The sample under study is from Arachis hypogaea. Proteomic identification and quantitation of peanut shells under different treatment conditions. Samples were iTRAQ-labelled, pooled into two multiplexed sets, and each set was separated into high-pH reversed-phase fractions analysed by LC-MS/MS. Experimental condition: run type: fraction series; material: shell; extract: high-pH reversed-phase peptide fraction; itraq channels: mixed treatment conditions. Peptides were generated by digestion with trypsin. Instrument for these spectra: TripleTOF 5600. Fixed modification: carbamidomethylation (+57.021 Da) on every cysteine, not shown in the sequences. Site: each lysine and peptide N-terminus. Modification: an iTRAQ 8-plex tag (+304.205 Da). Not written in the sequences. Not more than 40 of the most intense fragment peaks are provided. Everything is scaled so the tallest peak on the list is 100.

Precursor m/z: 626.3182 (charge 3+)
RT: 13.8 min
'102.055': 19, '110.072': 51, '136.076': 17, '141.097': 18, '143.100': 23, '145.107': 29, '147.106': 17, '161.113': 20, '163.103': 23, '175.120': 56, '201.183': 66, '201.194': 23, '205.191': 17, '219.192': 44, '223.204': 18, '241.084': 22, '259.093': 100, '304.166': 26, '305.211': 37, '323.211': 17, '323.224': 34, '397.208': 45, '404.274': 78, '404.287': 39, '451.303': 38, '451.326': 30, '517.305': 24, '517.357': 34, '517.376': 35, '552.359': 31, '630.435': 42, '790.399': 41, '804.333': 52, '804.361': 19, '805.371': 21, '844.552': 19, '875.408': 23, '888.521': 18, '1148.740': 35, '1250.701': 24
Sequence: VLLEENAGGEQEER
How sure: probable, 90%
Mods: only the fixed ones; Share of listed intensity explained: 18%; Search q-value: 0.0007; Order taken from the database: L3-E5, G8-E12
Fragment matches:
'102.055': 19 [immonium E], '110.072': 51 [?], '136.076': 17 [?], '141.097': 18 [?], '143.100': 23 [?], '145.107': 29 [?], '147.106': 17 [?], '161.113': 20 [?], '163.103': 23 [?], '175.120': 56 [y1], '201.183': 66 [?], '201.194': 23 [?], '205.191': 17 [?], '219.192': 44 [?], '223.204': 18 [?], '241.084': 22 [?], '259.093': 100 [?], '304.166': 26 [y2], '305.211': 37 [?], '323.211': 17 [?], '323.224': 34 [?], '397.208': 45 [?], '404.274': 78 [?], '404.287': 39 [b1], '451.303': 38 [?], '451.326': 30 [?], '517.305': 24 [?], '517.357': 34 [b2], '517.376': 35 [?], '552.359': 31 [?], '630.435': 42 [?], '790.399': 41 [?], '804.333': 52 [?], '804.361': 19 [y7], '805.371': 21 [?], '844.552': 19 [?], '875.408': 23 [y8], '888.521': 18 [b5], '1148.740': 35 [?], '1250.701': 24 [?]